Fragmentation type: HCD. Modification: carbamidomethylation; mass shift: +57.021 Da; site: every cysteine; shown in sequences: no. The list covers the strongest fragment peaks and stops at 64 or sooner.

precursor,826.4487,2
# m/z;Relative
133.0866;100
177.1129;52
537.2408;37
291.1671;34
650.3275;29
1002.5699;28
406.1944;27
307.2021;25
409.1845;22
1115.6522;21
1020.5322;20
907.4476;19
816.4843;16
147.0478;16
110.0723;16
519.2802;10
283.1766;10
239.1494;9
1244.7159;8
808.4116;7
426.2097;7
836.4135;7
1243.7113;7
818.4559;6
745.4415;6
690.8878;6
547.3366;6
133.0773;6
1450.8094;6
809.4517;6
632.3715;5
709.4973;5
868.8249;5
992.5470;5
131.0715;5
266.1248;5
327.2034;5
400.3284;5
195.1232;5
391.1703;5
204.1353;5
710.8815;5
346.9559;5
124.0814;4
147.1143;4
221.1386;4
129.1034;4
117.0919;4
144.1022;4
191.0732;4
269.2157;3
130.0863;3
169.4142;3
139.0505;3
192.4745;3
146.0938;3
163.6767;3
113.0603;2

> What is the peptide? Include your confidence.
[Acetyl]-AGTHQIWALLLDSGK
How sure: 99%

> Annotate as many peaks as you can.
147.1143 is y1+, 204.1353 is y2+, 291.1671 is y3+, 406.1944 is y4+, 519.2802 is y5+, 632.3715 is y6+, 745.4415 is y7+, 816.4843 is y8+, 1002.5699 is y9+, 1115.6522 is y10+, 1243.7113 is y11+, 690.8878 is y12++, 409.1845 is b4+, 537.2408 is b5+, 650.3275 is b6+, 836.4135 is b7+, 907.4476 is b8+, 1020.5322 is b9+, 129.1034 is y1-H2O+, 130.0863 is y1-NH3+, 391.1703 is b4-H2O+, 808.4116 is a7+, 266.1248 is int HQ, 110.0723 is immonium H, 1244.7159 is y11+ iso1

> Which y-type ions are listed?
y1, y2, y3, y4, y5, y6, y7, y8, y9, y10, y11 and y12.